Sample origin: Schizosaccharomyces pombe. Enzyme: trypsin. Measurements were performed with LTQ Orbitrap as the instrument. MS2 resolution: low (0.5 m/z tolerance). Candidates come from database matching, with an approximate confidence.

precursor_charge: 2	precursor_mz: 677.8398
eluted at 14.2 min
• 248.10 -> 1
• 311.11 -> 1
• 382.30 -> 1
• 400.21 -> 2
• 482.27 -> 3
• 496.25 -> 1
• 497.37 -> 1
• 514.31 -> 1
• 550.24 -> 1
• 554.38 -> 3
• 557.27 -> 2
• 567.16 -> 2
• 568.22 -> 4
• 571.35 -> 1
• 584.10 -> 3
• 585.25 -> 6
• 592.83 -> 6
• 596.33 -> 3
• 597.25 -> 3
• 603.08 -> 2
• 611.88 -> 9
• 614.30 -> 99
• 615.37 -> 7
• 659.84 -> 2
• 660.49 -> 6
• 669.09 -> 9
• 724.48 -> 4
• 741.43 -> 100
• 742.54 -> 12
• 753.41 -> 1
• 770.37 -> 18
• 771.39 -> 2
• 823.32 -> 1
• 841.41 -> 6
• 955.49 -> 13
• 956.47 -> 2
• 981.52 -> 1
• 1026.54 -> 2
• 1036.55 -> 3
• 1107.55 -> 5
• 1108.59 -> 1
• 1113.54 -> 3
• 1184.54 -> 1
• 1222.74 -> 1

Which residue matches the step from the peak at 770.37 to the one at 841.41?
Gap of 71.04 observed, consistent with residue mass 71.04 for alanine (A).

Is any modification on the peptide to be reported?
Nope.

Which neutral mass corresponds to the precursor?
The m/z less the proton mass (1.00728), all multiplied by 2, is 1353.665 Da.

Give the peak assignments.
248.10 is y2 +DN; 614.30 is y6; 770.37 is y7 +R; 841.41 is y8 +A; 955.49 is y9 +N; 1113.54 is y11 +SA; 592.83 is y12^2+ +A; 400.21 is b5; 514.31 is b6 +N; 585.25 is b7 +A; 741.43 is b8 +R; 1036.55 is b11 +PPT; 1107.55 is b12 +A; 554.38 is b12^2+; 611.88 is b13^2+ +D; 596.33 is y6-H2O; 597.25 is y6-NH3; 496.25 is b6-H2O; 567.16 is b7-H2O; 568.22 is b7-NH3; 724.48 is b8-NH3; 669.09 is p-H2O^2+; 615.37 is y6 M+1; 742.54 is b8 M+1; 771.39 is y7 M+1; 956.47 is y9 M+1; 1108.59 is b12 M+1

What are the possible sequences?
AVASANARPPTADN, confident, 99%

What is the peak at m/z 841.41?
The m/z 841.41 peak is y8, meaning the last 8 residues (ARPPTADN), charge 1+.

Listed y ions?
y2, y6, y7, y8, y9, y11 and y12.